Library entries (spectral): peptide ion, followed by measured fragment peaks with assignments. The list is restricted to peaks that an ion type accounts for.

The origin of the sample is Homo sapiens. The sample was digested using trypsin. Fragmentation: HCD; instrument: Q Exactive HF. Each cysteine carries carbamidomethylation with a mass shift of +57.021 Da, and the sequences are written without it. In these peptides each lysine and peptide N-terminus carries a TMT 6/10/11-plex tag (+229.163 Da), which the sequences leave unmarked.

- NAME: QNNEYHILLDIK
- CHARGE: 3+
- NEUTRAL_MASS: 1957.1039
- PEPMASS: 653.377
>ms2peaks
(110.072,100) imm H
(136.076,28) imm Y
(199.181,4) int. IL-28
(223.155,5) int. HI-28
(227.175,3) int. IL
(230.170,23) intact tag
(251.150,2) int. HI
(273.135,4) int. YH-28
(301.129,4) int. YH
(330.234,2) a1
(342.202,2) int. LLD
(358.229,6) b1
(376.276,24) y1
(414.214,2) int. YHI
(444.277,1) a2
(472.272,6) b2
(489.360,36) y2
(508.243,11) b6^2+
(558.320,3) a3
(564.786,1) b7^2+
(569.289,1) b3-17
(586.315,15) b3
(604.387,15) y3
(687.362,15) a4
(698.329,2) b4-17
(715.357,61) b4
(717.471,12) y4
(830.555,14) y5
(850.426,18) a5
(860.406,1) b5-18
(861.394,2) b5-17
(878.420,61) b5
(943.639,3) y6
(1015.479,3) b6
Certainty: very strong, 99%

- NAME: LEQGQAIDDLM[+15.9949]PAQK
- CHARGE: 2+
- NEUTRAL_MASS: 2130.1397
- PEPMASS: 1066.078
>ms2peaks
(230.170,100) intact tag
(297.155,3) int. PAQ
(315.259,20) a1
(343.254,27) b1
(376.276,35) y1
(444.301,9) a2
(472.297,32) b2
(487.308,5) y2-17
(504.334,20) y2
(572.361,9) a3
(575.371,5) y3
(600.355,17) b3
(657.378,11) b4
(672.424,56) y4
(755.460,20) y5-64
(757.440,11) a5
(785.435,28) b5
(828.476,6) a6
(856.472,27) b6
(868.544,9) y6-64
(969.557,5) b7
(970.561,6) b7 13C
(983.571,9) y7-64
(1034.079,7) precursor-64^2+
(1034.578,12) precursor-64^2+ 13C
(1084.583,15) b8
(1098.598,5) y8-64
(1182.588,4) b9-17
(1199.610,30) b9
(1211.684,3) y9-64
(1282.716,3) y10-64
(1312.695,6) b10
(1313.697,7) b10 13C
(1395.732,5) b11-64
(1396.733,5) b11-64 13C
Certainty: very strong, 99%